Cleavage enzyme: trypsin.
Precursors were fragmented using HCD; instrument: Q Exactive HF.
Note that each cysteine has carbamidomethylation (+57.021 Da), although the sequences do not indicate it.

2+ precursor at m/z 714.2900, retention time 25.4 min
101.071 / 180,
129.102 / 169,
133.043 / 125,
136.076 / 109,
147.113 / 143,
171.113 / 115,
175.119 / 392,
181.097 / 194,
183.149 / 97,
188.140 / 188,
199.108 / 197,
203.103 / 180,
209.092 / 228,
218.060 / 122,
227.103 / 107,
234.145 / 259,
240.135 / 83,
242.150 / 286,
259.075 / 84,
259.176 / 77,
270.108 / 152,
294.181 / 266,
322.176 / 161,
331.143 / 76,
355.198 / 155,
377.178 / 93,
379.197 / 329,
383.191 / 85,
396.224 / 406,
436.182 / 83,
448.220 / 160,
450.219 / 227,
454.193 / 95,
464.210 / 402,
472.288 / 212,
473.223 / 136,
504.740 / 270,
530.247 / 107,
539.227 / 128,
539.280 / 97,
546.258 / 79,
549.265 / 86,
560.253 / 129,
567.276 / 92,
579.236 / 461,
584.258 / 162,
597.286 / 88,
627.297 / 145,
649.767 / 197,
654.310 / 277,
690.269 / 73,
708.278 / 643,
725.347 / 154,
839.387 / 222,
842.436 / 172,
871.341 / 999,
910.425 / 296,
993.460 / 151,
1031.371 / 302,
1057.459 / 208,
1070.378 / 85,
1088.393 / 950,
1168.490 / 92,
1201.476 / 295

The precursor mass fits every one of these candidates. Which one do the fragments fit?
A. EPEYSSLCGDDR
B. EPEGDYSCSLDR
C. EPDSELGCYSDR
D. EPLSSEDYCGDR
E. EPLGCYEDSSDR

E. Matched b and y ions by option: 4 for A, 4 for B, 5 for C, 5 for D and 11 for E.

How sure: almost certain
Marked peaks: {"y1": 175.12, "y3": 377.18, "y4": 464.21, "y5": 579.24, "y6": 708.28, "y7": 871.34, "y8": 1031.37, "y9": 1088.39, "y10": 1201.48, "y11^2+": 649.77, "b2": 227.10, "y6-18": 690.27, "y9-18": 1070.38, "b2-18": 209.09, "b3-18": 322.18, "b4-18": 379.20, "b5-18": 539.23, "a2": 199.11, "LG internal": 171.11, "GC internal": 218.06, "LGC internal": 331.14, "imm. C(cam)": 133.04, "imm. Y": 136.08}